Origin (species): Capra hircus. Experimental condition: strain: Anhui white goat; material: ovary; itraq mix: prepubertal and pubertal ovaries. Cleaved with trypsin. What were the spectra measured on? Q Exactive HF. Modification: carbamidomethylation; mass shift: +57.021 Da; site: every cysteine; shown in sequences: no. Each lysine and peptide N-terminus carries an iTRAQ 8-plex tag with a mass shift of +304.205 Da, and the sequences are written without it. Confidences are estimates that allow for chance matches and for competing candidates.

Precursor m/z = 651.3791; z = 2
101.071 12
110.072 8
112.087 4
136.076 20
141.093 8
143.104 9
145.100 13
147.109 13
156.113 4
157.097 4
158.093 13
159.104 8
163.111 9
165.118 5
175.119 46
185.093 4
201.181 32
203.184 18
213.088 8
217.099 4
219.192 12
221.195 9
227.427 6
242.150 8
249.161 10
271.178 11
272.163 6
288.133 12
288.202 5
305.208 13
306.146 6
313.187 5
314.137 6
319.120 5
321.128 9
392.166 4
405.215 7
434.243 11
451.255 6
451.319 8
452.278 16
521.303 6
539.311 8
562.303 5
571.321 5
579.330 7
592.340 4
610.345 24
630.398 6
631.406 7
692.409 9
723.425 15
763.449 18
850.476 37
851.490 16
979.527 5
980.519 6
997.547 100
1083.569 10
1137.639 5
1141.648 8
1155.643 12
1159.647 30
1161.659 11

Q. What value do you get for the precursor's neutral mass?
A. With 1.00728 as the proton mass, (m/z − 1.00728) × 2 = 1300.744 Da.

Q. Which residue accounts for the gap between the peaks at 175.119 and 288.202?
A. The spacing comes out at 113.083. That corresponds to leucine or isoleucine (L/I), residue mass 113.084.

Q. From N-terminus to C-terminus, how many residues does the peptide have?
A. 8 residues in total.

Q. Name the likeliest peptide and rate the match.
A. FSALQYLR (near certain)

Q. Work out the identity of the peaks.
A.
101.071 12 imm. Q
110.072 8 unknown
112.087 4 imm. R-NH3
136.076 20 imm. Y
141.093 8 unknown
143.104 9 unknown
145.100 13 unknown
147.109 13 unknown
156.113 4 unknown
157.097 4 unknown
158.093 13 y_1-NH3
159.104 8 unknown
163.111 9 unknown
165.118 5 unknown
175.119 46 y_1
185.093 4 unknown
201.181 32 unknown
203.184 18 unknown
213.088 8 unknown
217.099 4 unknown
219.192 12 unknown
221.195 9 unknown
227.427 6 unknown
242.150 8 internal-LQ
249.161 10 unknown
271.178 11 y_2-NH3
272.163 6 unknown
288.133 12 unknown
288.202 5 y_2
305.208 13 unknown
306.146 6 unknown
313.187 5 internal-ALQ
314.137 6 unknown
319.120 5 unknown
321.128 9 unknown
392.166 4 unknown
405.215 7 internal-LQY
434.243 11 y_3-NH3
451.255 6 unknown
451.319 8 unknown
452.278 16 b_1
521.303 6 b_2-H2O
539.311 8 b_2
562.303 5 y_4-NH3
571.321 5 unknown
579.330 7 y_4
592.340 4 b_3-H2O
610.345 24 b_3
630.398 6 unknown
631.406 7 unknown
692.409 9 y_5
723.425 15 b_4
763.449 18 y_6
850.476 37 y_7
851.490 16 b_5
979.527 5 unknown
980.519 6 unknown
997.547 100 b_6-NH3
1083.569 10 unknown
1137.639 5 unknown
1141.648 8 unknown
1155.643 12 unknown
1159.647 30 unknown
1161.659 11 unknown